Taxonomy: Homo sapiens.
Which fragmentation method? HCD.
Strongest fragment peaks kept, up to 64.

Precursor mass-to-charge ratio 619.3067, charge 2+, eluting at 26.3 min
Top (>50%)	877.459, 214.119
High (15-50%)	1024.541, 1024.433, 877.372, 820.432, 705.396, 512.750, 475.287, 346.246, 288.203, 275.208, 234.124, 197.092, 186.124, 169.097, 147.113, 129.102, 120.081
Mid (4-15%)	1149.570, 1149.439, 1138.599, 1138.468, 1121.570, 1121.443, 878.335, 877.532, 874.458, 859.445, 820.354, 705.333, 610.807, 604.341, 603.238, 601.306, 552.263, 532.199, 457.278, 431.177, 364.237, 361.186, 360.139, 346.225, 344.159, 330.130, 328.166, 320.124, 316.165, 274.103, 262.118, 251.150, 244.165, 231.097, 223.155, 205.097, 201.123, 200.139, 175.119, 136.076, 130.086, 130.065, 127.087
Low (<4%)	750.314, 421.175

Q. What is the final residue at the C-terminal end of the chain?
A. K, lysine.

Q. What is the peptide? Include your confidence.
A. {"VNFGDTEEAKK": "99%"}

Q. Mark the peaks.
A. 147.11 is y1, 275.21 is y2, 346.25 is y3, 475.29 is y4, 512.75 is y9++, 214.12 is b2, 361.19 is b3, 129.10 is y1-H2O, 130.09 is y1-NH3, 457.28 is y4-H2O, 197.09 is b2-NH3, 344.16 is b3-NH3, 186.12 is a2, 274.10 is GDT internal, 320.12 is FGD internal, 330.13 is EEA internal, 360.14 is TEE internal, 421.18 is FGDT internal, 431.18 is TEEA internal, 120.08 is F immonium

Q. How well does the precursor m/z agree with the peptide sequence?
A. Error +0.2 ppm vs. calculated m/z 619.3066.

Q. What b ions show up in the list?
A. b2 and b3.